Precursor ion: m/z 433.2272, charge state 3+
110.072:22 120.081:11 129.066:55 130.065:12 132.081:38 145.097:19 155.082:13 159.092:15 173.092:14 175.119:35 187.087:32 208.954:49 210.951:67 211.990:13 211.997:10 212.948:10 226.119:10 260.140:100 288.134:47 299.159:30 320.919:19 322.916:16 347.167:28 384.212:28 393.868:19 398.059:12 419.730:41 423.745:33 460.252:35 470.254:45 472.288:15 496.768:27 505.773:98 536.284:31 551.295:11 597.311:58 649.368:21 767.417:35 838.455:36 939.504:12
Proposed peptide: TWATAGLHIGDR - near certain, 99%
PTMs: none
Mass error: +1.8 ppm
Share of listed intensity explained: 65%
Backbone bonds with an ion: 8 of 11
Species: Homo sapiens
Stretches of unproven order: T1-W2, G6-L7, G10-D11
Annotated peaks: {"110.072": "imm H", "129.066": "AG internal", "145.097": "AT-CO internal", "155.082": "AT-H2O internal", "159.092": "imm W", "173.092": "AT internal", "175.119": "y1", "260.140": "a2", "288.134": "b2", "299.159": "y5(2+)", "347.167": "y3", "384.212": "y7(2+)", "419.730": "y8(2+)", "460.252": "y4", "470.254": "y9(2+)", "496.768": "y10-H2O(2+)", "505.773": "y10(2+)", "597.311": "y5", "767.417": "y7", "838.455": "y8", "939.504": "y9"}

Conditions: Organism of origin: Homo sapiens. The protease used was trypsin. Tandem mass spectra were obtained by HCD.